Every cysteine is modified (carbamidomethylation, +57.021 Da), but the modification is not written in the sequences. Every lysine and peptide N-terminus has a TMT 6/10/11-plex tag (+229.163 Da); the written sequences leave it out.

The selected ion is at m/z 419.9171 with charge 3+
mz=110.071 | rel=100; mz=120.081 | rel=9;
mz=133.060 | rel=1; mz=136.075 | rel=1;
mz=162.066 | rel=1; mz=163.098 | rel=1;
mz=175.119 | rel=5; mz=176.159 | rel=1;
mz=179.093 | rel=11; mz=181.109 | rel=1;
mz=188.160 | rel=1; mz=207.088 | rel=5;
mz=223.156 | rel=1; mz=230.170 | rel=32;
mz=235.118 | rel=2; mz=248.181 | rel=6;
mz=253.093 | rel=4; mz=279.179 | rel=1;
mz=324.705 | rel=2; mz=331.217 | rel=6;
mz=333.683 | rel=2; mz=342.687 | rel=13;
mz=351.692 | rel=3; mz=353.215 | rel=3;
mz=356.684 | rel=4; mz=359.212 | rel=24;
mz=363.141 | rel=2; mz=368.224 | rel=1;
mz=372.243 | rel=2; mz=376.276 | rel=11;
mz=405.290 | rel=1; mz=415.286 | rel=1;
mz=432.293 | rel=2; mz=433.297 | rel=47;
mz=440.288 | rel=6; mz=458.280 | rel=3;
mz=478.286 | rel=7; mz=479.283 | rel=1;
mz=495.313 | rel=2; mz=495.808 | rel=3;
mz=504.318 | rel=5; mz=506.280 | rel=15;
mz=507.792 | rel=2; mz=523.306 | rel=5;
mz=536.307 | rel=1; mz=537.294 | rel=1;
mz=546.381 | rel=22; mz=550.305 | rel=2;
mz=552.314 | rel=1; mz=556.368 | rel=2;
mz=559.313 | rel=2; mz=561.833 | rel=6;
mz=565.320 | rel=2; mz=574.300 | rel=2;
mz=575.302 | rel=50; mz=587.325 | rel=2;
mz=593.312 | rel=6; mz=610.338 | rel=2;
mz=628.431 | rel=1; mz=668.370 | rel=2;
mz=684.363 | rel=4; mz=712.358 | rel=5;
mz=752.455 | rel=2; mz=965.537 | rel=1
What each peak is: y1 +K = 376.276 | y2 +G = 433.297 | y3 +L = 546.381 | y5 +S[Dehydrated]H = 752.455 | b1 +E = 359.212 | b2 +F = 506.280 | b3 +S[Dehydrated] = 575.302 | b4 +H = 712.358 | b4 2+ = 356.684 | y2-H2O = 415.286 | y5-NH3 2+ = 368.224 | a1 = 331.217 | a2 = 478.286 | a4 = 684.363 | internal-S[Dehydrated]H-CO = 179.093 | internal-S[Dehydrated]H = 207.088 | immonium H = 110.071 | immonium F = 120.081 | cleaved tag = 230.170
Interpretation: EFS[Dehydrated]HLGK
Reliability: 45%
Other contenders: other, 55%
Precursor neutral mass: 1256.729 Da

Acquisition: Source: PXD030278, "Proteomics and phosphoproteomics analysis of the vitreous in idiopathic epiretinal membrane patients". This one is from Homo sapiens. Conditions of this sample: material: vitreous humor. Digestion: trypsin. Fragmentation was carried out by HCD, with Orbitrap Exploris 480 as the instrument.